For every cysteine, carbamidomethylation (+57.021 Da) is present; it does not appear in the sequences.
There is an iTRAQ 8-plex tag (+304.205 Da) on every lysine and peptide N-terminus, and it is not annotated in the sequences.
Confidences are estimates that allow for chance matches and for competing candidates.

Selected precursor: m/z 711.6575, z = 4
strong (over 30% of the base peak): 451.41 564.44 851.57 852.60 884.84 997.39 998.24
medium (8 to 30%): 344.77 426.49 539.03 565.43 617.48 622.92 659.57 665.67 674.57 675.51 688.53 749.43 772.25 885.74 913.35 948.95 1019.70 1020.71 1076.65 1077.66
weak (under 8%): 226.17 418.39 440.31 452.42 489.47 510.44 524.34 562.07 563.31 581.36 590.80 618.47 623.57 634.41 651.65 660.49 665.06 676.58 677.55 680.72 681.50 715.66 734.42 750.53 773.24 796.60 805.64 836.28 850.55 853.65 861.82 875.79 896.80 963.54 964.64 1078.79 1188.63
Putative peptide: LAQAYPAGPPTLDPINDLQLK, very high
Modified residues: only the fixed ones
Error: -1.6 ppm
Matched intensity: 69%
Cleavages seen: 13 of 20
Neutral mass: 2842.601 Da
Peaks accounted for: 344.77 = b4^2, 418.39 = b1, 426.49 = b5^2, 451.41 = y1, 452.42 = y1 M+1, 489.47 = b2, 539.03 = b8^2, 564.44 = y2, 565.43 = y2 M+1, 617.48 = b3, 618.47 = b3 M+1, 622.92 = y8^2, 674.57 = y3-H2O, 675.51 = y3-NH3, 676.58 = y3-NH3 M+1, 688.53 = b4, 805.64 = y4, 836.28 = y12^2, 851.57 = b5, 852.60 = b5 M+1, 884.84 = y13^2, 913.35 = y14^2, 948.95 = y15^2, 997.39 = y16^2, 1019.70 = b7, 1076.65 = b8, 1077.66 = b8 M+1

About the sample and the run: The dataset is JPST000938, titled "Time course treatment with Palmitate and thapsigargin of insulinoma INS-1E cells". Taxonomy: Rattus rattus. Conditions of this sample: material: INS-1E insulinoma cells; strain: INS-1E. Protein cleavage by trypsin. For these measurements the instrument was LTQ Orbitrap Velos and fragmentation was done by CID. Fragment masses are of low resolution, good to about 0.5 m/z.